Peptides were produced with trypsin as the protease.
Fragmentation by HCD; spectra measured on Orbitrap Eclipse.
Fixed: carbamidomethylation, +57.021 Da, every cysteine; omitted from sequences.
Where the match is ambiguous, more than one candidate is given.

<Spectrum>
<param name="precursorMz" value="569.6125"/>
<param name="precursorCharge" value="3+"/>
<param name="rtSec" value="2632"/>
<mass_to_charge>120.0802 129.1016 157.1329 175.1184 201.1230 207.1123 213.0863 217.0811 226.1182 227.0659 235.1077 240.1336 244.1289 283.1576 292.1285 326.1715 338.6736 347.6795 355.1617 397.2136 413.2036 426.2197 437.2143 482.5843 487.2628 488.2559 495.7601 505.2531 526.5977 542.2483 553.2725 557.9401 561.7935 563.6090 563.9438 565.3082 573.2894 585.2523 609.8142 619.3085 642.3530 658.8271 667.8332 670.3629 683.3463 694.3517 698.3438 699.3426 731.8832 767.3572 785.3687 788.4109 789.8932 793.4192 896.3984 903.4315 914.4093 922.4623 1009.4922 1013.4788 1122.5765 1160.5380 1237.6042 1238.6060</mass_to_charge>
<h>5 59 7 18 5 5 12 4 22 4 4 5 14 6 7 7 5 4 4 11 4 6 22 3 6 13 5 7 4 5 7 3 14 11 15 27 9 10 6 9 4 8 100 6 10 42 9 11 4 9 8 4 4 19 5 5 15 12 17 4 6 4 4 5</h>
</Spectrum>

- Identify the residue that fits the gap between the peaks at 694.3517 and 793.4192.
  The gap amounts to 99.0675; the matching residue is valine (V) at residue mass 99.0684.

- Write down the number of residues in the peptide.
  14 residues long.

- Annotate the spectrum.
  {"667.8332": "y11++", "694.3517": "y5", "565.3082": "y4", "437.2143": "y3", "793.4192": "y6", "175.1184": "y1", "1009.4922": "y8", "914.4093": "b8", "563.9438": "precursor-H2O+++ iso1", "244.1289": "DK internal", "561.7935": "y9++", "488.2559": "y12+++", "213.0863": "PD internal", "922.4623": "y7", "563.6090": "precursor-H2O+++", "397.2136": "y6++", "585.2523": "b5", "619.3085": "y10++", "767.3572": "b7-H2O", "658.8271": "y11-H2O++", "785.3687": "b7", "505.2531": "y8++", "326.1715": "PDL internal", "1122.5765": "y9", "283.1576": "y4++", "338.6736": "y5-H2O++", "542.2483": "PDLSE internal", "120.0802": "imm F", "896.3984": "b8-H2O", "201.1230": "LS internal", "1238.6060": "y10 iso1", "355.1617": "b3-H2O", "1237.6042": "y10", "1013.4788": "b9", "227.0659": "b2-H2O", "731.8832": "y12++", "413.2036": "PDLS internal", "526.5977": "y13+++", "347.6795": "y5++", "217.0811": "a2"}

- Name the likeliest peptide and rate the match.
  * [+42.0106]-SDKPDLSEVEKFDR (near certain, 99%)